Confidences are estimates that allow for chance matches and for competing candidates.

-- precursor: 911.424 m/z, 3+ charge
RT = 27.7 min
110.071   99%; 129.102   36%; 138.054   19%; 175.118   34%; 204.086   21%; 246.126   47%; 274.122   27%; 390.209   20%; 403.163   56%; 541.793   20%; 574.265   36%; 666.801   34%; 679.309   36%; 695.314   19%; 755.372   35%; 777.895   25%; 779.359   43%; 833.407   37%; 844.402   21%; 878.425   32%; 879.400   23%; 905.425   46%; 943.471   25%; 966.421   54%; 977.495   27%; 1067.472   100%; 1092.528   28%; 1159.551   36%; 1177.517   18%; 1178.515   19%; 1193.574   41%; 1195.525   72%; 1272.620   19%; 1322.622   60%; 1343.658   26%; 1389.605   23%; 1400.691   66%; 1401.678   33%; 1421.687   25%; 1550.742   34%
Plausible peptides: {"NNRQPYAVSELAGHQTSAESW(+15.99)GTGR": "75%"}
Labelled peaks:
110.071   99% "imm(H)"; 129.102   36% "?"; 138.054   19% "?"; 175.118   34% "y1"; 204.086   21% "?"; 246.126   47% "?"; 274.122   27% "?"; 390.209   20% "y4"; 403.163   56% "?"; 541.793   20% "?"; 574.265   36% "y5-H2O"; 666.801   34% "y12²⁺"; 679.309   36% "y6"; 695.314   19% "y13²⁺"; 755.372   35% "?"; 777.895   25% "?"; 779.359   43% "?"; 833.407   37% "b15²⁺"; 844.402   21% "b7"; 878.425   32% "?"; 879.400   23% "y8"; 905.425   46% "precursor-H2O³⁺"; 943.471   25% "b8"; 966.421   54% "y9"; 977.495   27% "?"; 1067.472   100% "y10"; 1092.528   28% "?"; 1159.551   36% "b10"; 1177.517   18% "y11-H2O"; 1178.515   19% "y11-NH3"; 1193.574   41% "?"; 1195.525   72% "y11"; 1272.620   19% "b11"; 1322.622   60% "?"; 1343.658   26% "b12"; 1389.605   23% "y13"; 1400.691   66% "b13"; 1401.678   33% "?"; 1421.687   25% "?"; 1550.742   34% "?"

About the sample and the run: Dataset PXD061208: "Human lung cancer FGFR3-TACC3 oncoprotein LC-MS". Derived from Homo sapiens. The sample: strain: A549; material: cell lysate immunoprecipitate; genotype: FGFR3 overexpression; extract: anti-FLAG immunoprecipitation. Digest: trypsin. Data were collected with HCD fragmentation on Orbitrap Exploris 480.